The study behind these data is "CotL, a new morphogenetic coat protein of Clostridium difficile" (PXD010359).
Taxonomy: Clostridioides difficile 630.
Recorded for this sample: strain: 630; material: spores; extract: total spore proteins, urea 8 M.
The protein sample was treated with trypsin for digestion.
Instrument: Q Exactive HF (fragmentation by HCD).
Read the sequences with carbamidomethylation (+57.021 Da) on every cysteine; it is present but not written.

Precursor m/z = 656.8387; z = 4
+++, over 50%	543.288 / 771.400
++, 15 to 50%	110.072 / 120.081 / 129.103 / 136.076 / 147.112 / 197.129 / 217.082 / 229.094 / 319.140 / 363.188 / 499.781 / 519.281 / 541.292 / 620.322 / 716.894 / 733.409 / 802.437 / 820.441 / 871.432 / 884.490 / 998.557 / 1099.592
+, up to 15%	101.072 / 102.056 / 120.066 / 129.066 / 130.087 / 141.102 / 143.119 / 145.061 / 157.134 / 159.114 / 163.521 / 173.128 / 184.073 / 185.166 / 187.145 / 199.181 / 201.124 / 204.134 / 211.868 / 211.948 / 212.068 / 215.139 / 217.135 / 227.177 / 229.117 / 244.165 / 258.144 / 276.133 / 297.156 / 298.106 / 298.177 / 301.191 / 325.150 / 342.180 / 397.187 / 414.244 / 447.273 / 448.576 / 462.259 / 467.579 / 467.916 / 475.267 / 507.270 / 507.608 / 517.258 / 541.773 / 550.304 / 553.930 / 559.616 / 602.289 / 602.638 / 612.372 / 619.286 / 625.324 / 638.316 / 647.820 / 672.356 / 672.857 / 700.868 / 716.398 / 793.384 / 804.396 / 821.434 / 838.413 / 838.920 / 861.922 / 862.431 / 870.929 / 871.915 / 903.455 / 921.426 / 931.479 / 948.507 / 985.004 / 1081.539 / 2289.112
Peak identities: 101.072 imm. Q, 102.056 imm. E, 110.072 imm. H, 120.081 imm. F, 129.103 y(1)-H2O, 130.087 y(1)-NH3, 145.061 GS internal, 147.112 y(1), 173.128 SI-CO internal, 187.145 LT-CO internal, 197.129 LT-H2O internal, 201.124 SI internal, 215.139 LT internal, 217.082 SE internal, 229.117 ID internal, 258.144 y(2)-H2O, 363.188 y(3), 414.244 b(4), 448.576 b(12)^3, 462.259 y(4), 467.579 b(13)^3, 467.916 b(13)^3+i, 519.281 y(5), 543.288 b(5), 559.616 b(15)^3, 620.322 y(6), 672.356 b(12)^2, 672.857 b(12)^2+i, 700.868 b(13)^2, 733.409 y(7), 771.400 b(7), 802.437 y(8)-H2O, 804.396 y(22)^3, 820.441 y(8), 838.920 b(15)^2, 861.922 y(16)-H2O^2, 862.431 y(16)-NH3^2, 870.929 y(16)^2, 871.432 y(16)^2+i, 884.490 b(8), 931.479 y(9)-NH3, 948.507 y(9), 985.004 y(18)^2
Hits:
1. RGSIEIDIPKD[Dehydrated]HGFEQSLTGVSEK	good, 85%
Modified residues: dehydration on D11; Chemical formula: C114H182N32O39; Mass error: +0.6 ppm; Explained intensity: 60%; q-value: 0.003; From protein: Carbon monoxide dehydrogenase (cooS, Q18CR1); Location: 392-415; Species: Clostridioides difficile; Stretches of unproven order: R1-G2, S3-I4, P9-H12, F14-E15, S22-E23